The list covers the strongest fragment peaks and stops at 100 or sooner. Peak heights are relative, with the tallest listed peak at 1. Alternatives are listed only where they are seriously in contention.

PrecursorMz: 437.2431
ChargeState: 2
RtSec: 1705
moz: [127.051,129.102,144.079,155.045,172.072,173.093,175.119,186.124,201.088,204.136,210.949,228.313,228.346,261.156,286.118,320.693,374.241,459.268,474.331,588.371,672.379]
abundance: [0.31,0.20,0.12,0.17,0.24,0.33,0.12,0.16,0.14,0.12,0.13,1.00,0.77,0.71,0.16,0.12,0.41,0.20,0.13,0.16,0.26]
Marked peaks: y2 (204.136) | y3 (261.156) | y4 (374.241) | y6 (588.371) | b2 (172.072) | b3 (286.118) | y1-H2O (129.102) | y2-H2O (186.124) | b2-NH3 (155.045) | a2 (144.079)
Leading candidate: GNNTLIGGK - 99%
Mass error: +0.1 ppm
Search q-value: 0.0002
From protein: Serralysin (NCTC10529_01671, A0AAX2J4U5)
Organism: Kingella kingae
Neutral mass: 872.472 Da

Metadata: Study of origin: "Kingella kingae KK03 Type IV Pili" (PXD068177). Sample: Kingella kingae PYKK081. Digest: trypsin. These spectra were measured on Orbitrap Exploris 480.